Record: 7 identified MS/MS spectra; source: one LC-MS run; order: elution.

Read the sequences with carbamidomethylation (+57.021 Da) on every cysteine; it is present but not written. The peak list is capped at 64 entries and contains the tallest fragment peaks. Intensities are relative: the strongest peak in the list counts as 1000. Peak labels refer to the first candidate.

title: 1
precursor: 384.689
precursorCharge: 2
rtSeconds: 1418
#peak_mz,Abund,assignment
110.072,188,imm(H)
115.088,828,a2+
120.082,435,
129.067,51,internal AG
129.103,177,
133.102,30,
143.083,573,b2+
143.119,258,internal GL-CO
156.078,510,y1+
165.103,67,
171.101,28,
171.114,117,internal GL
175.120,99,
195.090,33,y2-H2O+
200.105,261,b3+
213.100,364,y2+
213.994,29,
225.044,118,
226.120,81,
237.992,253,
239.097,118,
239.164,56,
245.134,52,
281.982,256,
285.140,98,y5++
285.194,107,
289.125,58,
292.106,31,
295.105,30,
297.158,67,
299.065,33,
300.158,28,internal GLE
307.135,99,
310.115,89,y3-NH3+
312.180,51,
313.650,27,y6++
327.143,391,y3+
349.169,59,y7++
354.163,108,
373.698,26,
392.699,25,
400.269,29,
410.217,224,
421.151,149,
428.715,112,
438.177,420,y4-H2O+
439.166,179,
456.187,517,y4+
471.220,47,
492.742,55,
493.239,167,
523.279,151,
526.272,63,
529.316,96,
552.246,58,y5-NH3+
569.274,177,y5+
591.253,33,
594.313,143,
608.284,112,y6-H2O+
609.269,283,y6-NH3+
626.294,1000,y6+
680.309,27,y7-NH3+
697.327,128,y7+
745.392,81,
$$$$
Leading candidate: AAGLENGH, 0.99
Monoisotopic mass: 767.3562 Da | Bonds covered: 7 of 7 | Protein's organism: Homo sapiens

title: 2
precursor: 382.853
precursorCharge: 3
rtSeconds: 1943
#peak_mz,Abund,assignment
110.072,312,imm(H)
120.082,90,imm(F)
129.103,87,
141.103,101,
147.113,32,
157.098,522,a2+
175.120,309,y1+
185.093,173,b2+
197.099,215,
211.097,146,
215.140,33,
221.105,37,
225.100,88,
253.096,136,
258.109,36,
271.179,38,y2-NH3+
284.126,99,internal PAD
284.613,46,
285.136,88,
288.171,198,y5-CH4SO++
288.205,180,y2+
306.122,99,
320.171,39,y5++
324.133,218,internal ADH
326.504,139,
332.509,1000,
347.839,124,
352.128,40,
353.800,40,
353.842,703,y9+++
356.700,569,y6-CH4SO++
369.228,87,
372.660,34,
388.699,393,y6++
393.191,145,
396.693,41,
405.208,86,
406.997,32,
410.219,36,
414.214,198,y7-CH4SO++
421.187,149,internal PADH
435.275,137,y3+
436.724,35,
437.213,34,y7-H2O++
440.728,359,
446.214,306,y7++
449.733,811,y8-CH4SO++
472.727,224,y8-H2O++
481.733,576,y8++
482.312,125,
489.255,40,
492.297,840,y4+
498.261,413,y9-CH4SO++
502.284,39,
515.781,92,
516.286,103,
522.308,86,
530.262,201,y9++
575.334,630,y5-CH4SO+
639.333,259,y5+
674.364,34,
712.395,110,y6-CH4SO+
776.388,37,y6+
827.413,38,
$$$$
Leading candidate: SPADHM(ox)GFLR, 0.99
Monoisotopic mass: 1145.5288 Da | Bonds covered: 9 of 9 | Protein's organism: Homo sapiens

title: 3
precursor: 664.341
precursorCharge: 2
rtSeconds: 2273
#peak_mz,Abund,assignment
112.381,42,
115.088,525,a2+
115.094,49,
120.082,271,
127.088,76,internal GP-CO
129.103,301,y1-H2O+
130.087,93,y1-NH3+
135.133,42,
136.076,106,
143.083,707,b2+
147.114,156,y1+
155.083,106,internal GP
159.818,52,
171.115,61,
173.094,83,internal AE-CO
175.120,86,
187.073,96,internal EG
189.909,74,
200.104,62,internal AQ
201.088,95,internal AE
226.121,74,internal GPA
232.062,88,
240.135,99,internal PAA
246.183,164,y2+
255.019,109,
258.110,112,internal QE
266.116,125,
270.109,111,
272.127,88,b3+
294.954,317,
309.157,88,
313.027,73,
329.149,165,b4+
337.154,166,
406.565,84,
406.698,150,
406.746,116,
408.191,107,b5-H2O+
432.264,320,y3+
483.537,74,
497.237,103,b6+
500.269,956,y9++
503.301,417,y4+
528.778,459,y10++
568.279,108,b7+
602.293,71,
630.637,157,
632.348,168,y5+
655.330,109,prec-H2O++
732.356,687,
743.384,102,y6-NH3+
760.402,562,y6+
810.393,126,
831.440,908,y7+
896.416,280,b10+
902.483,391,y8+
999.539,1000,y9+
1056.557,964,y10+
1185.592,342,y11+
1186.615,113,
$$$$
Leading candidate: AAEGPAAQEAWVK, 0.99
Monoisotopic mass: 1326.6568 Da | Bonds covered: 11 of 12 | Protein's organism: Homo sapiens

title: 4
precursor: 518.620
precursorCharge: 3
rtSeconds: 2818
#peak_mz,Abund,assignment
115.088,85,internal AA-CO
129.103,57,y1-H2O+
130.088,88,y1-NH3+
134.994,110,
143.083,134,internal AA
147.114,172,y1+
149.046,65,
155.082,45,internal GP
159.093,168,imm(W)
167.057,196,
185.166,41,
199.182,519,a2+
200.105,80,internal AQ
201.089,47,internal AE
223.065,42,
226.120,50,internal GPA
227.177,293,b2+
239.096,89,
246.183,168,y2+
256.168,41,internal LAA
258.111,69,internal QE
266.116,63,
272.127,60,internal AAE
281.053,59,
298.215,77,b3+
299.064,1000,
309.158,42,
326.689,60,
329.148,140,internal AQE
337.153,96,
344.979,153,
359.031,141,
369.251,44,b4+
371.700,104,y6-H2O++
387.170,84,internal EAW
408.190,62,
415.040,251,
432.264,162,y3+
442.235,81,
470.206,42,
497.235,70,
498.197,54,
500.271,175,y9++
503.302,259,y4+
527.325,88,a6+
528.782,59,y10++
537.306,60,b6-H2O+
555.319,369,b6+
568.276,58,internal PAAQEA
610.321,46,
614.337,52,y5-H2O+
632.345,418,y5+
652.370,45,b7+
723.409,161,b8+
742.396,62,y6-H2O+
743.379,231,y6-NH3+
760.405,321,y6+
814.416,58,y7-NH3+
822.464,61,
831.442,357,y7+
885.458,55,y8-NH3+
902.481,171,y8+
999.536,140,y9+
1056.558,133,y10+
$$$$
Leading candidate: LLAAEGPAAQEAWVK, 0.99
Monoisotopic mass: 1552.8249 Da | Bonds covered: 13 of 14 | Protein's organism: Homo sapiens

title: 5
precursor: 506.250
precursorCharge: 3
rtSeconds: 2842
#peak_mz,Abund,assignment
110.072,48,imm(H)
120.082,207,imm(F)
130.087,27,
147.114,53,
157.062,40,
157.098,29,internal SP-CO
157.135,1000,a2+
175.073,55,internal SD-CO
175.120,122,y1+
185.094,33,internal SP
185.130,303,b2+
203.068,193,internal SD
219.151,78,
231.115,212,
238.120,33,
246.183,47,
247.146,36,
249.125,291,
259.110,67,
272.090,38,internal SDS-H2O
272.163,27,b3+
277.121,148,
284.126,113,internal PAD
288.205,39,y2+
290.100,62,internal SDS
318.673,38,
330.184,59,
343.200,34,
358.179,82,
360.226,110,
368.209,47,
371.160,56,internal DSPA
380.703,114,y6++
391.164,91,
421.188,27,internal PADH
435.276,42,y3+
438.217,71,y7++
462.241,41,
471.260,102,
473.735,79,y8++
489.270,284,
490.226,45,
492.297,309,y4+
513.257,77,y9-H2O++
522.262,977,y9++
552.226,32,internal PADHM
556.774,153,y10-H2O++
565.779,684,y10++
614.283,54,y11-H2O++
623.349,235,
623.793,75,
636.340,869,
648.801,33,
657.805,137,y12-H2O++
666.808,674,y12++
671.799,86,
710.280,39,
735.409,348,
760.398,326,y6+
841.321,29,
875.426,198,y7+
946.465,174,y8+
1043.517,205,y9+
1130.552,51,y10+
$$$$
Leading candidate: ALSDSPADHMGFLR, 0.99
Monoisotopic mass: 1515.7140 Da | Bonds covered: 11 of 13 | Protein's organism: Homo sapiens

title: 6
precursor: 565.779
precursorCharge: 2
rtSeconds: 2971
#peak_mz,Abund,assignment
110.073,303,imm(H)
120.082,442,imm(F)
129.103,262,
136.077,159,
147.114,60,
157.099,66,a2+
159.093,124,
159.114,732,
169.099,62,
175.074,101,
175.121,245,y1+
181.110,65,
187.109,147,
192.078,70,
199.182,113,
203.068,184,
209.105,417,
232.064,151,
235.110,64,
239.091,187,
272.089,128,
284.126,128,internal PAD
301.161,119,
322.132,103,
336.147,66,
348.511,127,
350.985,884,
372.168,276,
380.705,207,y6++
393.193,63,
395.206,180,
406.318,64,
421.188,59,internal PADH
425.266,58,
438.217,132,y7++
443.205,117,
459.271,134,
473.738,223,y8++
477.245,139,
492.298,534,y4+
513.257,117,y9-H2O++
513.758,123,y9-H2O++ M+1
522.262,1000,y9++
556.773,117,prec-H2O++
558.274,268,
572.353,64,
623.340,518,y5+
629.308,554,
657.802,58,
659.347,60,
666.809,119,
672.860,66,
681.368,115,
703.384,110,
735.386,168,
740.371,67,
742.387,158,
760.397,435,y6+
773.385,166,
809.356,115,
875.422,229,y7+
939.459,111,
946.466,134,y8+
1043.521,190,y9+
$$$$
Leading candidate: SPADHMGFLR, 0.99
Monoisotopic mass: 1129.5339 Da | Bonds covered: 7 of 9 | Protein's organism: Homo sapiens

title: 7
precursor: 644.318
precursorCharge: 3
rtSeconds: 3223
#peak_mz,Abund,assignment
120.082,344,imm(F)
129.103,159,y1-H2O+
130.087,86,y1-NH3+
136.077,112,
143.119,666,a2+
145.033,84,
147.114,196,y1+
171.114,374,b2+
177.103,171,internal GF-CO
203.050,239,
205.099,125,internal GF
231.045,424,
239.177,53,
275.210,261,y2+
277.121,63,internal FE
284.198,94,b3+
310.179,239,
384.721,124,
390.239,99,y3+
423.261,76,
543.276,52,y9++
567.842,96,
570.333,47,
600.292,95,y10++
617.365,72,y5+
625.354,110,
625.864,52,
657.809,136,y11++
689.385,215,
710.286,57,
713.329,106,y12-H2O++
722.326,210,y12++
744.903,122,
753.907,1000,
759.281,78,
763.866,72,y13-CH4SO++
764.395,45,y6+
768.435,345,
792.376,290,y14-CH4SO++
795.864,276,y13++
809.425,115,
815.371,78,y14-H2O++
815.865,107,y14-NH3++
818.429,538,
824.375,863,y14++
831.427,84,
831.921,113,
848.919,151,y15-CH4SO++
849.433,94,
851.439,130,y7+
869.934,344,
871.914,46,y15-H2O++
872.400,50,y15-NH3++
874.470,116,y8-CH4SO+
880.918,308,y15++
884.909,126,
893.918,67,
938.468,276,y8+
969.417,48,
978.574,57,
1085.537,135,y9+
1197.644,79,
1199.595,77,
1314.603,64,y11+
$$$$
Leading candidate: GLLGFEDNFSSM(ox)NLDKK, 0.99
Monoisotopic mass: 1929.9142 Da | Bonds covered: 14 of 16 | Protein's organism: Homo sapiens

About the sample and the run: Taxon: Homo sapiens. How were the ions fragmented? By HCD.